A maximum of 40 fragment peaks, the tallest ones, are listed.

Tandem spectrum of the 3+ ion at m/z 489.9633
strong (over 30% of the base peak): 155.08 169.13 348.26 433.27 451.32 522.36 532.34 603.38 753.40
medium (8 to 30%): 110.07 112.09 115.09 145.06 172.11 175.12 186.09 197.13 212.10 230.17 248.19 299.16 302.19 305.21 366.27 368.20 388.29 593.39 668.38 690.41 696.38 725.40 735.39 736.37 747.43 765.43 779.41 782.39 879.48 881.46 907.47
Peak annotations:
- y1, 451.32
- b1, 433.27
- b2, 532.34
- b3, 603.38
- y2, 522.36
- tag ion, 305.21
- y3, 593.39
- b4, 690.41
- b5, 747.43
Peptide call: [TMTpro]-QVASGQAAK[TMTpro] [99%]
Calculated monoisotopic mass: 1466.8702 Da | Bonds covered: 8 of 8 | Protein match: Microtubule-associated protein 6 (Map6, Q63560) | Residues: 576-584 | Organism: Rattus norvegicus | Precursor neutral mass: 1466.868 Da | Residues whose order the peaks leave open: none

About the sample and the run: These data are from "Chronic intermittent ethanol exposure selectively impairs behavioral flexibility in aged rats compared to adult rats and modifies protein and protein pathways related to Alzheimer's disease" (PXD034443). Sampled organism(s): Rattus norvegicus. The sample: material: hippocampus; time: aged (70 weeks old at start); extract: phosphopeptide enrichment; tmt mix: ethanol gavage and water gavage rats; fraction: 5. The proteins underwent trypsin digestion. Mass spectrometer: Q Exactive HF.